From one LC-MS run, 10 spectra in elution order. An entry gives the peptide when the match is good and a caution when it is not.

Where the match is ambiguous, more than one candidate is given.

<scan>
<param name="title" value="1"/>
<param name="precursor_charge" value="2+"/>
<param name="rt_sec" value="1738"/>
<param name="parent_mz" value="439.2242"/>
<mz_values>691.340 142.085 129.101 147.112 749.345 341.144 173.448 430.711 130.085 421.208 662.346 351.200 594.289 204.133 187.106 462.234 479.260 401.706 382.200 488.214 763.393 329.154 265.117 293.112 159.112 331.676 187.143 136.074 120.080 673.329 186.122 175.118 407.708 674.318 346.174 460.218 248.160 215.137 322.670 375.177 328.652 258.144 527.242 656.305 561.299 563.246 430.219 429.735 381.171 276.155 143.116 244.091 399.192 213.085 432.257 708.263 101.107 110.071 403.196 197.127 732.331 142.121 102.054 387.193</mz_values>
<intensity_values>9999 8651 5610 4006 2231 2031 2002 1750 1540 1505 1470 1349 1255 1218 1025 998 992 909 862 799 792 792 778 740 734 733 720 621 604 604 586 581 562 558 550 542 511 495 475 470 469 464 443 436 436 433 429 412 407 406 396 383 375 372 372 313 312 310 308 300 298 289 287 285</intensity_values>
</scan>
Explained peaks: y1 +K = 147.112 | y2 +G = 204.133 | y3 +F = 351.200 | y4 +Q = 479.260 | y5 +D = 594.289 | y6 +P = 691.340 | y6++ = 346.174 | b3 +K[Carboxymethyl]PD = 399.192 | b4 +Q = 527.242 | b5 +F = 674.318 | y1-H2O = 129.101 | y1-NH3 = 130.085 | y2-H2O = 186.122 | y2-NH3 = 187.106 | y4-NH3 = 462.234 | y6-H2O = 673.329 | b3-H2O = 381.171 | b5-H2O = 656.305 | b5-H2O++ = 328.652 | b5-NH3++ = 329.154 | a1 = 159.112 | p-H2O++ = 430.219 | p-NH3++ = 430.711 | PD internal = 213.085 | DQ internal = 244.091 | PDQ internal = 341.144 | PDQF internal = 488.214 | imm. K = 101.107 | imm. F = 120.080
Rank 1: K[Carboxymethyl]PDQFGK, leaning

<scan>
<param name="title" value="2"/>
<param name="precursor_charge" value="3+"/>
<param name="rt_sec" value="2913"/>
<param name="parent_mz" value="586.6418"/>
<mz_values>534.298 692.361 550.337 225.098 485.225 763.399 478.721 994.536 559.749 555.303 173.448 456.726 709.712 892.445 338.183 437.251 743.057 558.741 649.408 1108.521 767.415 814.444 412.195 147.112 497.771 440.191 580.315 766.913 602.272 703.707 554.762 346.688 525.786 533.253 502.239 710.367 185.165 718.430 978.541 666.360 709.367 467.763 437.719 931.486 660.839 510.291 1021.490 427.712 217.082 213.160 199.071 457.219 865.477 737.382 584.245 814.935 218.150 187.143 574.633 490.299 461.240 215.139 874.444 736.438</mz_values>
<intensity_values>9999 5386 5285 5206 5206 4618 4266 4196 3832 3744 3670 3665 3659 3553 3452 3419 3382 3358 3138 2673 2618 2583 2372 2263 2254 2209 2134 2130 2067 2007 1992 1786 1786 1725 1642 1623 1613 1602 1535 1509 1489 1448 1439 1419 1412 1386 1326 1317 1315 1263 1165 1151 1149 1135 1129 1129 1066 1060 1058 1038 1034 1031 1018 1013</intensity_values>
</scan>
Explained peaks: y1 +K = 147.112 | y4 +NTK = 490.299 | y6 +SD = 692.361 | y6++ = 346.688 | y7 +A = 763.399 | y8 +E = 892.445 | y9 +E = 1021.490 | y10 +S = 1108.521 | y10++ = 554.762 | y12++ +IV = 660.839 | y13++ +V = 710.367 | y14++ +L = 766.913 | b2 +SH = 225.098 | b3 +L = 338.183 | b4 +V = 437.251 | b5 +I = 550.337 | b6 +V = 649.408 | b7 +S = 736.438 | b8 +E = 865.477 | b9 +E = 994.536 | b9++ = 497.771 | y8-H2O++ = 437.719 | y9-H2O++ = 502.239 | b7-H2O = 718.430 | p-H2O+++ = 580.315 | LV-CO internal = 185.165 | SE-H2O internal = 199.071 | LV internal = 213.160 | SE internal = 217.082 | y14++ isotope = 767.415
Rank 1: SHLVIVSEEASDNTKK isolated at M+1, confident
Share of listed intensity explained: 48%
Bond coverage: 11 of 15
From protein: Ribosomal protein L7Ae (CLOSTASPAR_03905, C0D3R4)
Organism: [Clostridium] asparagiforme
Order not fixed by the main ion series: S1-H2, S11-D12, N13-K15

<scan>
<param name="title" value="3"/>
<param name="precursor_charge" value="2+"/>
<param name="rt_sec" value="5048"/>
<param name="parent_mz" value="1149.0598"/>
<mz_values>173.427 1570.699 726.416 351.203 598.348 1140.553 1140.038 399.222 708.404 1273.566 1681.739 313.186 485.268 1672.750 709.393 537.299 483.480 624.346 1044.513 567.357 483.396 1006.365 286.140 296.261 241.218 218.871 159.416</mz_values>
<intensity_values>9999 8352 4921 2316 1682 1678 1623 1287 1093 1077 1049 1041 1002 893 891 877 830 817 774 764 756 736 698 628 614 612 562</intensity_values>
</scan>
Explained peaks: y3 +FGK = 351.203 | y5 +SV = 537.299 | y6 +S = 624.346 | y9 +YQE = 1044.513 | y11 +ND = 1273.566 | y14 +PAE = 1570.699 | b5 = 485.268 | b6 +L = 598.348 | b7 +Q = 726.416 | b15 = 1672.750 | y15-NH3 = 1681.739 | b7-H2O = 708.404 | b7-NH3 = 709.393 | p-NH3++ = 1140.038 | GVE internal = 286.140 | GVEL internal = 399.222
Rank 1: AKGVELQPAENDYQESSVFGK isolated at M+1, fairly confident
Share of listed intensity explained: 62%
Bond coverage: 8 of 20
Order not fixed by the main ion series: A1-E5, P8-E10, N11-D12, Y13-E15, S17-V18, F19-K21

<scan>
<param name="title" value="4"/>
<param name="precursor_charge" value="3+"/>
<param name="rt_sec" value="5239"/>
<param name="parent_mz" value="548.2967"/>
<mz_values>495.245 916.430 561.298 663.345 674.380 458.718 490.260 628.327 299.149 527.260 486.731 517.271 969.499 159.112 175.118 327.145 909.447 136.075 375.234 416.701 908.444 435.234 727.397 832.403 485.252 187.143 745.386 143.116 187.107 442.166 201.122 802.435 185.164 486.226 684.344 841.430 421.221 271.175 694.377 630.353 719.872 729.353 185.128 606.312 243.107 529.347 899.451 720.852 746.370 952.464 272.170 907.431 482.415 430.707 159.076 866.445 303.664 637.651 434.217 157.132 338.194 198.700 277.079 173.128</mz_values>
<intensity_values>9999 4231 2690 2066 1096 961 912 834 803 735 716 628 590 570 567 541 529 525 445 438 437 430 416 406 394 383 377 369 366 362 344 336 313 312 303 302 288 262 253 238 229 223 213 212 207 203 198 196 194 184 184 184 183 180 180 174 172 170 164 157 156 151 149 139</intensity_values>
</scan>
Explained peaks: y1 +R = 175.118 | y3 +TV = 375.234 | y4 +D = 490.260 | y5 +A = 561.298 | y6 +L = 674.380 | y7 +Q = 802.435 | b6 = 628.327 | b7 +V = 727.397 | b8 +N = 841.430 | b8++ = 421.221 | b9 +Q = 969.499 | b9++ = 485.252 | y8-NH3 = 899.451 | y14-H2O++ = 719.872 | b9-NH3 = 952.464 | a1 = 159.112
Rank 1: K[Carboxymethyl]ALEAGVNQLADTVR, leaning

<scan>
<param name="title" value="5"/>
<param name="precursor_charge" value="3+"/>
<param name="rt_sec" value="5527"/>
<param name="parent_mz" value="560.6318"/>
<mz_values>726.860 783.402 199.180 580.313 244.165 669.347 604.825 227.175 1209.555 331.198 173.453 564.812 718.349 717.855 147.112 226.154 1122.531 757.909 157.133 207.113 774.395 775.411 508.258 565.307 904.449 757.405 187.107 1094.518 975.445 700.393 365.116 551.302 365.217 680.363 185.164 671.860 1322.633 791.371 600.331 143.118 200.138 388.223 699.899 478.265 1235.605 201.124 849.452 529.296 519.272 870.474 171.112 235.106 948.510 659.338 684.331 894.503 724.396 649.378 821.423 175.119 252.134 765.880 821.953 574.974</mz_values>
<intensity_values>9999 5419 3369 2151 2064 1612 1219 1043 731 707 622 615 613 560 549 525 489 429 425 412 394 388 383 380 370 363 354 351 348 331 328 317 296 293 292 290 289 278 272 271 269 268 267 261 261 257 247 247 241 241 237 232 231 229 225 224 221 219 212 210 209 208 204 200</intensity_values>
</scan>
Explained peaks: y1 +K = 147.112 | y2 +P = 244.165 | y3 +S = 331.198 | y4 +F = 478.265 | y7++ +PSL = 388.223 | y10++ +YRN = 604.825 | y11++ +E = 669.347 | y12++ +D = 726.860 | y13++ +L = 783.402 | b2 +IL = 227.175 | b7 = 904.449 | y2-H2O = 226.154 | y12-H2O++ = 717.855 | y12-NH3++ = 718.349 | y13-H2O++ = 774.395 | a2 = 199.180 | SL internal = 201.124 | FS-CO internal = 207.113 | FS internal = 235.106
Rank 1: ILDEYRNPSLFSPK isolated at M+1, confident
Share of listed intensity explained: 65%
Bond coverage: 9 of 13
From protein: Beta-lactamase (CLOSTASPAR_02585, C0D004)
Organism: [Clostridium] asparagiforme
Order not fixed by the main ion series: Y5-N7, P8-L10

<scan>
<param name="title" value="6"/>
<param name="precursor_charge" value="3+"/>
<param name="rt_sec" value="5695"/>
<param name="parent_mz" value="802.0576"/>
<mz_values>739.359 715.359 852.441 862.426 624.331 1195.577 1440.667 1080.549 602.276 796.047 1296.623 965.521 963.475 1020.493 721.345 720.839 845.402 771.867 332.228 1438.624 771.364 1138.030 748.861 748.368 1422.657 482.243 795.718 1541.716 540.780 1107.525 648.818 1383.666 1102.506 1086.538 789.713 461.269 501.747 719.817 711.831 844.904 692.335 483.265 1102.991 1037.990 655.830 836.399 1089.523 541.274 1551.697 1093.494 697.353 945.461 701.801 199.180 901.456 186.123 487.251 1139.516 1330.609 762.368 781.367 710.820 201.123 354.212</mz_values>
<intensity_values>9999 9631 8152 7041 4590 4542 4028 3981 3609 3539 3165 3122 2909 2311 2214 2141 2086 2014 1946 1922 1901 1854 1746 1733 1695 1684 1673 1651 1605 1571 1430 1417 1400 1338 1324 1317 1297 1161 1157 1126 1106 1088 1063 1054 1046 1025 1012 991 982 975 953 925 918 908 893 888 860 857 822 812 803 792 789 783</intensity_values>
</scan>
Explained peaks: y3 +GKK = 332.228 | y4 +E = 461.269 | y5 +Y = 624.331 | y6 +D = 739.359 | y7 +I = 852.441 | y8 +L = 965.521 | y8++ = 483.265 | y9 +D = 1080.549 | y9++ = 540.780 | y10 +D = 1195.577 | y11 +T = 1296.623 | y11++ = 648.818 | y12 +S = 1383.666 | y12++ = 692.335 | y13 +G = 1440.667 | y13++ = 720.839 | y14 +T = 1541.716 | y14++ = 771.364 | y15++ +F = 844.904 | y19++ = 1037.990 | y20++ +E = 1102.506 | y21++ +A = 1138.030 | b5 = 487.251 | b6 +D = 602.276 | b7 +I = 715.359 | b8 +F = 862.426 | b9 +T = 963.475 | b9++ = 482.243 | b10 +G = 1020.493 | b11 +S = 1107.525 | b14 +TDD = 1438.624 | b14++ = 719.817 | b15 +L = 1551.697 | y6-H2O = 721.345 | y13-H2O = 1422.657 | y13-H2O++ = 711.831 | y14-H2O++ = 762.368 | y15-NH3++ = 836.399 | y20-H2O++ = 1093.494 | b7-H2O = 697.353 | b8-NH3 = 845.402 | b9-H2O = 945.461 | b10-H2O++ = 501.747 | b11-H2O = 1089.523 | b14-H2O++ = 710.820 | p-H2O+++ = 795.718 | p-NH3+++ = 796.047 | GK internal = 186.123 | y14++ isotope = 771.867
Rank 1: KAESADIFTGSTDDLIDYEGKK isolated at M+1, confident
Share of listed intensity explained: 88%
Bond coverage: 18 of 21
From protein: Transcriptional regulator, AbrB family (CLOSTASPAR_01153, C0CVZ9)
Organism: [Clostridium] asparagiforme
Order not fixed by the main ion series: S4-A5, G20-K22

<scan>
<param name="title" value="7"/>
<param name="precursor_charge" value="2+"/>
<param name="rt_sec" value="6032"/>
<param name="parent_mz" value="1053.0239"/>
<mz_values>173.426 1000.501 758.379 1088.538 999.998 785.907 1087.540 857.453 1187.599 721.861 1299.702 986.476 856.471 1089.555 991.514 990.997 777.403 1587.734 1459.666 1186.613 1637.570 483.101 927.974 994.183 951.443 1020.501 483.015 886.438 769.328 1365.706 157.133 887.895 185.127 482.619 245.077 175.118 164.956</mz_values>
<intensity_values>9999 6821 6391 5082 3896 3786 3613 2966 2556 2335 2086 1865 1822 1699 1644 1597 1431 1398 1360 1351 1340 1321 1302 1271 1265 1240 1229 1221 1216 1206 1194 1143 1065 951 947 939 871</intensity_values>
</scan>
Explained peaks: y1 +R = 175.118 | y7 = 758.379 | y8 +V = 857.453 | y9 +E = 986.476 | y10 +T = 1087.540 | y11 +V = 1186.613 | y12 +L = 1299.702 | y10 isotope = 1088.538
Rank 1: TDGSITTELVTEVPAQDTAR isolated at M+1, fairly confident
Share of listed intensity explained: 29%
Bond coverage: 7 of 19
From protein: 5'-nucleotidase, C-terminal domain protein (CLOSTASPAR_00285, C0CTI7)
Organism: [Clostridium] asparagiforme
Order not fixed by the main ion series: T1-E8, P14-A19

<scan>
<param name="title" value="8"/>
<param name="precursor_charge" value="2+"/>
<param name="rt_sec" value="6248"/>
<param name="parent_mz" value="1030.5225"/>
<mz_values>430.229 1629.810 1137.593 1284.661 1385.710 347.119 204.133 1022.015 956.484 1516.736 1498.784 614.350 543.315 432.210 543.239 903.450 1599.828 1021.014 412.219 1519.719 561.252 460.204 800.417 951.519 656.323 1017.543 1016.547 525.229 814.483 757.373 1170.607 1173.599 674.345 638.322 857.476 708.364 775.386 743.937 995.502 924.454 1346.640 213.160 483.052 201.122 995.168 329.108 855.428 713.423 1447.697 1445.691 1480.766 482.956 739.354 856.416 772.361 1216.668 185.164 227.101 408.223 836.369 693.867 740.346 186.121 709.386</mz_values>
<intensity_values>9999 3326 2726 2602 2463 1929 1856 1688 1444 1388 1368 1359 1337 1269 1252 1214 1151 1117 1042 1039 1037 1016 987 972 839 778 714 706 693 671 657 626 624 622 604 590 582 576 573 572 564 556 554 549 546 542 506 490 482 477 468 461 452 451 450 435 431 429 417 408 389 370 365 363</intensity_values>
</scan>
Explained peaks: y2 +GK = 204.133 | y4 +PE = 430.229 | y5 +L = 543.315 | y6 +A = 614.350 | y7 +V = 713.423 | y8 +T = 814.483 | y9 +H = 951.519 | y11 +GE = 1137.593 | y12 +F = 1284.661 | y13 +T = 1385.710 | y14 +L = 1498.784 | y15 +T = 1599.828 | y15++ = 800.417 | b4 = 347.119 | b5 +I = 460.204 | b6 +T = 561.252 | b7 +L = 674.345 | b8 +T = 775.386 | b13 = 1346.640 | b14 +V = 1445.691 | b15 +A = 1516.736 | b16 +L = 1629.810 | y4-H2O = 412.219 | y14-H2O = 1480.766 | b4-H2O = 329.108 | b6-H2O = 543.239 | b7-H2O = 656.323 | b8-H2O = 757.373 | a5 = 432.210 | p-H2O++ = 1021.014 | TV internal = 201.122 | PE internal = 227.101
Rank 1: SGSDITLTFGEHTVALPEGK isolated at M+1, confident
Share of listed intensity explained: 70%
Bond coverage: 13 of 19
From protein: Multiple sugar transport system ATP-binding protein (ABID13_000392, A0ABV2FRX1)
Organism: Enterocloster citroniae
Order not fixed by the main ion series: S1-D4, G10-E11, P17-E18, G19-K20

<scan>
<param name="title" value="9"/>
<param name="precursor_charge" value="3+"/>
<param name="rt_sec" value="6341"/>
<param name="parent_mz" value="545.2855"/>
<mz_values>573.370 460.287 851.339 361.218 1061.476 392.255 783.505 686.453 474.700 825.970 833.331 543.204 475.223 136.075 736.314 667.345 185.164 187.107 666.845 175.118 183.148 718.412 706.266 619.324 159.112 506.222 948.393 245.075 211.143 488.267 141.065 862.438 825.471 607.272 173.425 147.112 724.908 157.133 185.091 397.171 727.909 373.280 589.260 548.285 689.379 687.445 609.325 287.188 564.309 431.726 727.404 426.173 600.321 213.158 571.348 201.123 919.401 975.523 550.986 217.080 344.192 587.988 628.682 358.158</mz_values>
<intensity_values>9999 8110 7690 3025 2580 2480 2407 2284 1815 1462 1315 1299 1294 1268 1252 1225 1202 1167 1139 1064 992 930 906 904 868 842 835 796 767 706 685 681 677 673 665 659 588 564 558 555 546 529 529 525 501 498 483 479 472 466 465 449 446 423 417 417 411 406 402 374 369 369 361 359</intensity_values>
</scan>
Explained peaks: y1 +R = 175.118 | y3 +SV = 361.218 | y4 +V = 460.287 | y5 +L = 573.370 | y5++ = 287.188 | y6 +L = 686.453 | y7 +P = 783.505 | y7++ = 392.255 | b4 = 506.222 | b5 +T = 607.272 | b6 +E = 736.314 | b7 +D = 851.339 | b7++ = 426.173 | b8 +P = 948.393 | b8++ = 474.700 | b9 +L = 1061.476 | y3-NH3 = 344.192 | b5-H2O = 589.260 | b7-H2O = 833.331 | a1 = 159.112 | PL-CO internal = 183.148 | LV-CO internal = 185.164 | VS internal = 187.107 | PL internal = 211.143 | LV internal = 213.158 | DT internal = 217.080 | ED internal = 245.075
Rank 1: K[Carboxymethyl]FGDTEDPLLVSVR, leaning

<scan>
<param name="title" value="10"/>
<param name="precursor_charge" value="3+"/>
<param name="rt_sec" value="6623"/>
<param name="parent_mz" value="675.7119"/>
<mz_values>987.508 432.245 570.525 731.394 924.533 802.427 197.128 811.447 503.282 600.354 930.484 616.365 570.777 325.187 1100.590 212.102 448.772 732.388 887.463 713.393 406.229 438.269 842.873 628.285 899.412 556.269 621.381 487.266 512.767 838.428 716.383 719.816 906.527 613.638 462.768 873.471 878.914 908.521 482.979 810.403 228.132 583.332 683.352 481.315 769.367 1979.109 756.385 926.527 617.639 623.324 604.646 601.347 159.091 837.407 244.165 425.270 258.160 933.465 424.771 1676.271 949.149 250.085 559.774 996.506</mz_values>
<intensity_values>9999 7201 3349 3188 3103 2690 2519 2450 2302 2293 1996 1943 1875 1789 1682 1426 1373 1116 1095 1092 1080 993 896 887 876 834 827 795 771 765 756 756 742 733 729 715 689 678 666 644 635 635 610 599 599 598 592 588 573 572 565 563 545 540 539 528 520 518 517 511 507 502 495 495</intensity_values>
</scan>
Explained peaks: y4 = 432.245 | y5 +A = 503.282 | y6 +L = 616.365 | y7 +D = 731.394 | y8 +A = 802.427 | y9 +A = 873.471 | y10 +G = 930.484 | y11 +G = 987.508 | y12 +I = 1100.590 | b5 = 600.354 | b7 +PN = 811.447 | b7++ = 406.229 | b8 +L = 924.533 | b8++ = 462.768 | y7-H2O = 713.393 | b5-NH3 = 583.332 | b8-H2O = 906.527 | PN internal = 212.102 | NL internal = 228.132 | PNL internal = 325.187 | PNLI internal = 438.269 | KNLM internal = 487.266
Rank 1: LKNLMPNLIGGAADLAPSTK isolated at M+1, confident
Share of listed intensity explained: 59%
Bond coverage: 11 of 19
Order not fixed by the main ion series: L1-M5, P6-N7, P17-K20

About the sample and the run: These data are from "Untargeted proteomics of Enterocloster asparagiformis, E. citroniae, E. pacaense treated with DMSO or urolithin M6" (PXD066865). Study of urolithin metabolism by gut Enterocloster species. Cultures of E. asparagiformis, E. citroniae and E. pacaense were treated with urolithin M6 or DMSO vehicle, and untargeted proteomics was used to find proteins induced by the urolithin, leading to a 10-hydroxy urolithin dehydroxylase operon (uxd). Anaerobic cultures treated 4 h with 50 µM urolithin M6 or DMSO; cells pelleted, PBS-washed, sonicated in Tris/NaCl lysis buffer with protease inhibitors; soluble proteins analysed by untargeted LC-MS/MS on an Orbitrap Fusion. Recorded for this sample: material: cell lysate; treatment: vehicle (DMSO); time: 4 h. Cleaved with trypsin. Source instrument: Orbitrap Fusion.